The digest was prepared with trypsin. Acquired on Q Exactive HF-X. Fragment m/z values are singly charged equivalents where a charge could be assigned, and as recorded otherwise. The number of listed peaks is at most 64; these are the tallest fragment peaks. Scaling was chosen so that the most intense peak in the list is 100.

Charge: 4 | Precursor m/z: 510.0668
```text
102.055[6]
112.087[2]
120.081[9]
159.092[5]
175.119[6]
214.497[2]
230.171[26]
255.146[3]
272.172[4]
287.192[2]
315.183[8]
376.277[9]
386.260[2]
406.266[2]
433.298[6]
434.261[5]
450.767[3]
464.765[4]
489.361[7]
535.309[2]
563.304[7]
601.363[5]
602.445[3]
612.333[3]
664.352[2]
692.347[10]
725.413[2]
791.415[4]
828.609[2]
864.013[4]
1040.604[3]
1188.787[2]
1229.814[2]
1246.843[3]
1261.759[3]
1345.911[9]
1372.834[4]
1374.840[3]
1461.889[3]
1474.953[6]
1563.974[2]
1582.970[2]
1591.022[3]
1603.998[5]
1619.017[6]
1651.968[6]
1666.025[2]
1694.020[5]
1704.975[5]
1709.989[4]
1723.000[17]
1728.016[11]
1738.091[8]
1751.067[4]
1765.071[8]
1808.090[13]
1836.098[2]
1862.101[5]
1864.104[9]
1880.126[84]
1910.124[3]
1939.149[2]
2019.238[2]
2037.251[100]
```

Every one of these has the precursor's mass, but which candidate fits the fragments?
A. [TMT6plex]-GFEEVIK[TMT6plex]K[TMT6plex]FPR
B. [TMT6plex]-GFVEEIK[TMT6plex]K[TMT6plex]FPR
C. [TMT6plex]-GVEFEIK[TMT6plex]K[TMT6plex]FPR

A, namely [TMT6plex]-GFEEVIK[TMT6plex]K[TMT6plex]FPR. The b and y ion matches total 14 for A, 10 for B and 10 for C.

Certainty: 99%
Annotated peaks: 102.055 is immonium E, 112.087 is immonium R-NH3, 120.081 is immonium F, 175.119 is y1, 230.171 is tag ion, 255.146 is y2-NH3, 272.172 is y2, 287.192 is b1, 406.266 is a2, 434.261 is b2, 535.309 is a3, 563.304 is b3, 664.352 is a4, 692.347 is b4, 791.415 is b5, 1229.814 is y6-NH3, 1246.843 is y6, 1261.759 is b7, 1345.911 is y7, 1474.953 is y8, 1591.022 is a8, 1603.998 is y9, 1619.017 is b8, 1751.067 is y10, 2037.251 is p